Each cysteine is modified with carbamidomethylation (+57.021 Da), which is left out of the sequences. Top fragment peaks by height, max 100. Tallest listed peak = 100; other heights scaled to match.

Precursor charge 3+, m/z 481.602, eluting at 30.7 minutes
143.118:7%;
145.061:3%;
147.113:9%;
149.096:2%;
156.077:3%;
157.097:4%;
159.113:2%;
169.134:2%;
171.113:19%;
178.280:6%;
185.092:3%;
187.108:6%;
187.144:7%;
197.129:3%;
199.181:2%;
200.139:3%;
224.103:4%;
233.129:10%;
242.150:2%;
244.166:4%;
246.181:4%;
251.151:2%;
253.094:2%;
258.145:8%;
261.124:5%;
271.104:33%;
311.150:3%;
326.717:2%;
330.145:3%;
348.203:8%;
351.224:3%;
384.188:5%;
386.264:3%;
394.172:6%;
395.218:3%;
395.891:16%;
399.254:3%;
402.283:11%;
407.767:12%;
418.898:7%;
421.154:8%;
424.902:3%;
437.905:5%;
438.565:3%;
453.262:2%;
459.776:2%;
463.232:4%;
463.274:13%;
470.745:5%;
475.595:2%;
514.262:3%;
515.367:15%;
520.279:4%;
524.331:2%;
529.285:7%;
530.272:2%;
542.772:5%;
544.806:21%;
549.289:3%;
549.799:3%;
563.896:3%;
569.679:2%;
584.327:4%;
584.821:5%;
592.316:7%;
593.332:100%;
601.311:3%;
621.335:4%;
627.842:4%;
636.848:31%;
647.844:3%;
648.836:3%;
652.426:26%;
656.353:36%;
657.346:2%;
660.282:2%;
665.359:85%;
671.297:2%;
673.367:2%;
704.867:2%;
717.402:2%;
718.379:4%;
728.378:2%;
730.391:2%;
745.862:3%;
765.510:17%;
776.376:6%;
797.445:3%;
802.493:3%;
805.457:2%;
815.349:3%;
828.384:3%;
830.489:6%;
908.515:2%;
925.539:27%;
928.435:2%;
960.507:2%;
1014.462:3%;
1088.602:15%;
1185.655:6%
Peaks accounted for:
* 143.118 = a(2)
* 145.061 = int(GS)
* 147.113 = y(1)
* 157.097 = int(SP-CO)
* 171.113 = b(2)
* 185.092 = int(SP)
* 233.129 = int(PY-CO)
* 246.181 = y(2)
* 251.151 = int(LH)
* 258.145 = b(3)
* 261.124 = int(PY)
* 326.717 = y(5) 2+
* 395.891 = y(9) 3+
* 402.283 = y(3)
* 421.154 = int(PYC)
* 424.902 = y(10) 3+
* 463.274 = y(7) 2+
* 475.595 = precursor-H2O 3+
* 515.367 = y(4)
* 544.806 = y(8) 2+
* 584.821 = y(9)-NH3 2+
* 593.332 = y(9) 2+
* 627.842 = y(10)-H2O 2+
* 636.848 = y(10) 2+
* 652.426 = y(5)
* 656.353 = y(11)-H2O 2+
* 660.282 = b(6)-H2O
* 665.359 = y(11) 2+
* 671.297 = int(PYCLH)
* 765.510 = y(6)
* 908.515 = y(7)-NH3
* 925.539 = y(7)
* 928.435 = b(8)
* 1088.602 = y(8)
* 1185.655 = y(9)
Interpretation: IGSPYCLHLRVK - 99%
Modified residues: only the fixed ones; Chemical formula: C65H107N19O16S; Theoretical neutral mass: 1441.7864 Da; Share of listed intensity explained: 66%; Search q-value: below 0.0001; Observed mass: 1441.784 Da; Stretches of unproven order: none

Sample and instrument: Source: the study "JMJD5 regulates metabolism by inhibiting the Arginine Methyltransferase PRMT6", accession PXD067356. Species in the dataset: Homo sapiens and Mus musculus. The protease used was trypsin. The instrument in this experiment was Orbitrap Fusion Lumos; ions were fragmented by HCD.